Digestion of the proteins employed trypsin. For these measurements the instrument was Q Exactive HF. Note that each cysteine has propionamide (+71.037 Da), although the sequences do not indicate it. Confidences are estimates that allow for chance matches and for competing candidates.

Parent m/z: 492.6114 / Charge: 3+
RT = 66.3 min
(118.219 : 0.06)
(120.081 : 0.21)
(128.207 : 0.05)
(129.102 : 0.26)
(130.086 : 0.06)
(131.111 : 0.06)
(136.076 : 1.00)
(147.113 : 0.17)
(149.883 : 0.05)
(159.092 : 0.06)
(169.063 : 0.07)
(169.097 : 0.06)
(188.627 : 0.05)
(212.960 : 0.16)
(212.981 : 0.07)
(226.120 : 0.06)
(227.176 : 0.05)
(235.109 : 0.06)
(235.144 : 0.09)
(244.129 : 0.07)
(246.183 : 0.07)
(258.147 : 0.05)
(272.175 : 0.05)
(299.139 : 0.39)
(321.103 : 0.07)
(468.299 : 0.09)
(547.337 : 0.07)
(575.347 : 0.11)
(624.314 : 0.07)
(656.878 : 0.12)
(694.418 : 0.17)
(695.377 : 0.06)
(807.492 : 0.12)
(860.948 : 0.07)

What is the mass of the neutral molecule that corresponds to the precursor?
1474.812 Da, the result of (m/z minus 1.00728) times 3.

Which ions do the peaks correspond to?
ion	m/z
y_1 +K	147.113
y_2 +V	246.183
y_5 +STI	547.337
y_6 +F	694.418
y_7 +L	807.492
y_8²⁺ +K	468.299
y_10²⁺ +VD	575.347
y_11²⁺ +Y	656.878
y_1-H2O	129.102
y_1-NH3	130.086
a_2	299.139
internal FS	235.109
internal DK	244.129
immonium F	120.081
immonium Y	136.076

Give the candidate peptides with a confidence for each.
YYVDKLFSTIVK (confidence 99%)

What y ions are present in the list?
y1, y2, y5, y6, y7, y8, y10 and y11.